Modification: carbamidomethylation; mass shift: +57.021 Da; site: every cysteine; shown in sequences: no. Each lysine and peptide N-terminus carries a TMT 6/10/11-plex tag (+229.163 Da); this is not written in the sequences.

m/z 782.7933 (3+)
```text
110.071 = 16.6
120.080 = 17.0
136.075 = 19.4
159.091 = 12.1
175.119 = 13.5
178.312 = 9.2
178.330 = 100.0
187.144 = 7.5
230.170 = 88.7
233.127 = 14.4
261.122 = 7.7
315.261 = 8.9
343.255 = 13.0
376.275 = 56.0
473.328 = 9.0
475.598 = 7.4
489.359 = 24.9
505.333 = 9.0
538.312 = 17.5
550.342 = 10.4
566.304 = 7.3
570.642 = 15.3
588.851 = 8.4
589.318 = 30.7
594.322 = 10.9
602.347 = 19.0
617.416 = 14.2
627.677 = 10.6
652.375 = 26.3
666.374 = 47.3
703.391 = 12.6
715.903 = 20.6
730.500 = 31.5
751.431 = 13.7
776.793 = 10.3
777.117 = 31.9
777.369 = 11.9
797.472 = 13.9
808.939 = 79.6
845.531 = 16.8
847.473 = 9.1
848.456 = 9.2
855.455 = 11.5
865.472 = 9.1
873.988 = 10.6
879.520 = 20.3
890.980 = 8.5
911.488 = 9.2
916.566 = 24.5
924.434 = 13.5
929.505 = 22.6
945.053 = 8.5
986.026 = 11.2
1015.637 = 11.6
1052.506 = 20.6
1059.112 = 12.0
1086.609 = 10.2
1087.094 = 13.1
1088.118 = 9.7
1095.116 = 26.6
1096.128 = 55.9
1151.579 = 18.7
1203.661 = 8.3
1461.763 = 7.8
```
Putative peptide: LMDKEQQVADLQLK [99%]
Modified residues: only the fixed ones; Precursor error: -0.7 ppm; Bonds covered: 11 of 13; Source protein: Early endosome antigen 1 (EEA1, Q15075); Order not shown by the fragments: M2-D3, K4-E5
What each peak is: 230.170 -> intact tag; 315.261 -> a1; 343.255 -> b1; 376.275 -> y1; 489.359 -> y2; 538.312 -> b5^2+; 589.318 -> b3; 602.347 -> b6^2+; 617.416 -> y3; 666.374 -> b7^2+; 715.903 -> b8^2+; 730.500 -> y4; 751.431 -> b9^2+; 776.793 -> prec-18^3+; 777.117 -> prec-17^3+; 808.939 -> b10^2+; 845.531 -> y5; 865.472 -> b11^2+; 879.520 -> y11^2+; 916.566 -> y6; 929.505 -> b12^2+; 1015.637 -> y7; 1203.661 -> b6

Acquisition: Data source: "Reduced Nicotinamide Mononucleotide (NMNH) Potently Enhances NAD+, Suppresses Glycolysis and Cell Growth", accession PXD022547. The sample material stems from Homo sapiens. Recorded for this sample: material: cultured cells. Protease for the digest: trypsin. The mass spectrometer used was Orbitrap Fusion Lumos, with HCD as the fragmentation method.